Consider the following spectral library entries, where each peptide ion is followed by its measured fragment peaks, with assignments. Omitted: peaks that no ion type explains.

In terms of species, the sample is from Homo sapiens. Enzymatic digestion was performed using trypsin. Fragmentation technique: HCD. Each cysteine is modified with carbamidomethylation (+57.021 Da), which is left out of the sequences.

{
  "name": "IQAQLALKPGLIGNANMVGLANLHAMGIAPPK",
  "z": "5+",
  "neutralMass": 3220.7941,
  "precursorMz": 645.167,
  "peaks": [[1148.626, 7, "y11+"], [921.499, 15, "y9+"], [866.550, 6, "b8+"], [810.441, 10, "y16++"], [801.970, 11, "b16++"], [784.439, 11, "y8+"], [744.924, 40, "y15++"], [738.456, 18, "b7+"], [713.403, 7, "y7+"], [709.432, 5, "b14++"], [695.388, 100, "y14++"], [687.377, 5, "y14-NH3++ isotope"], [686.875, 4, "y14-NH3++"], [666.878, 8, "y13++"], [625.369, 14, "b6+"], [608.343, 4, "b6-NH3+"], [582.361, 6, "y6+"], [574.816, 7, "y11++"], [554.330, 11, "b5+"], [537.309, 5, "b5-NH3+"], [412.256, 14, "y4+"], [396.263, 5, "LKPG internal"], [381.251, 5, "PGLI internal"], [357.152, 4, "GNAN internal"], [341.219, 58, "y3+"], [328.162, 3, "QAQ internal"], [323.208, 5, "y3-H2O+"], [313.188, 14, "b3+"], [268.166, 4, "PGL internal"], [244.166, 9, "y2+"], [242.185, 4, "LK internal"], [242.150, 28, "b2+"], [225.124, 7, "b2-NH3+"], [200.103, 7, "QA internal"], [186.088, 6, "NA internal"], [129.103, 21, "y1-H2O+"]]
}
Probability correct: 99%

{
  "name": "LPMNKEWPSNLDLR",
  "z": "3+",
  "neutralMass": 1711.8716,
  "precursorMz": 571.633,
  "peaks": [[1129.561, 8, "y9+"], [1000.523, 16, "y8+"], [814.442, 54, "y7+"], [800.404, 7, "y13++"], [796.431, 4, "y7-H2O+"], [786.362, 10, "PMNKEW internal"], [752.377, 7, "y12++ isotope"], [751.875, 6, "y12++"], [717.391, 27, "y6+"], [686.356, 7, "y11++"], [630.358, 15, "y5+"], [600.283, 6, "PMNKE internal"], [533.937, 15, "y13+++"], [527.246, 9, "PSNLD internal"], [516.316, 7, "y4+"], [503.228, 6, "MNKE internal"], [485.213, 4, "WPSN internal"], [471.238, 7, "PMNK internal"], [407.725, 17, "y7++"], [403.231, 9, "y3+"], [372.187, 5, "NKE internal"], [343.143, 7, "PMN internal"], [288.203, 100, "y2+"], [271.176, 4, "y2-NH3+"], [243.146, 8, "NK internal"], [229.100, 9, "PM internal"], [211.144, 8, "b2+"], [201.106, 15, "PM-CO internal"], [185.092, 4, "PS internal"], [183.149, 13, "a2+"], [175.119, 23, "y1+"], [159.092, 21, "Imm-W"], [158.092, 4, "y1-NH3+"], [157.097, 4, "PS-CO internal"], [104.053, 4, "Imm-M"], [102.055, 5, "Imm-E"]]
}
Probability correct: 99%

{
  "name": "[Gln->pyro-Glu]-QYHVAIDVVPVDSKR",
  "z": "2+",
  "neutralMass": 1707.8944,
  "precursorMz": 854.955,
  "peaks": [[1198.682, 32, "y11+"], [1014.553, 20, "y9+"], [899.537, 9, "y8+"], [810.376, 10, "b7+"], [701.396, 29, "y6+"], [582.269, 45, "b5+"], [511.232, 34, "b4+"], [483.236, 21, "a4+"], [412.163, 100, "b3+"], [390.246, 28, "y3+"], [384.165, 21, "a3+"], [175.119, 7, "y1+"], [110.072, 24, "Imm-H"]]
}
Probability correct: 99%

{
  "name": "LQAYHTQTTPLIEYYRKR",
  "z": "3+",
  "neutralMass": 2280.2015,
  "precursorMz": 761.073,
  "peaks": [[1237.707, 16, "y9+"], [1220.674, 17, "y9-NH3+"], [1021.033, 49, "y16++ isotope"], [1020.536, 36, "y16++"], [1012.018, 12, "y16-NH3++"], [1011.538, 7, "y16-H2O++"], [985.012, 34, "y15++"], [914.474, 7, "y6+"], [903.482, 89, "y14++"], [897.465, 16, "y6-NH3+"], [894.984, 17, "y14-NH3++"], [834.955, 100, "y13++"], [826.438, 7, "y13-NH3++"], [784.435, 40, "y12++"], [775.915, 14, "y12-NH3++"], [755.395, 22, "prec-NH3+++"], [755.070, 6, "prec-H2O+++"], [669.882, 7, "y10++"], [619.355, 21, "y9++"], [613.313, 8, "b5+"], [393.223, 8, "y5++"], [372.165, 8, "AYH internal"], [313.187, 50, "b3+"], [301.128, 17, "YH internal"], [242.149, 70, "b2+"], [239.114, 9, "HT internal"], [225.123, 9, "b2-NH3+"], [175.118, 51, "y1+"]]
}
Probability correct: 99%

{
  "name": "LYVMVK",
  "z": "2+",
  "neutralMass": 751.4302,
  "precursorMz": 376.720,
  "peaks": [[639.354, 50, "y5+"], [476.291, 64, "y4+"], [394.180, 17, "YVM internal"], [277.154, 14, "b2+"], [263.139, 23, "YV internal"], [249.160, 59, "a2+"], [246.181, 44, "y2+"], [235.144, 15, "YV-CO internal"], [231.116, 34, "VM internal"], [228.171, 10, "y2-H2O+"], [203.121, 26, "VM-CO internal"], [147.113, 37, "y1+"], [136.076, 100, "Imm-Y"], [130.087, 19, "y1-NH3+"], [129.102, 25, "y1-H2O+"]]
}
Probability correct: 90%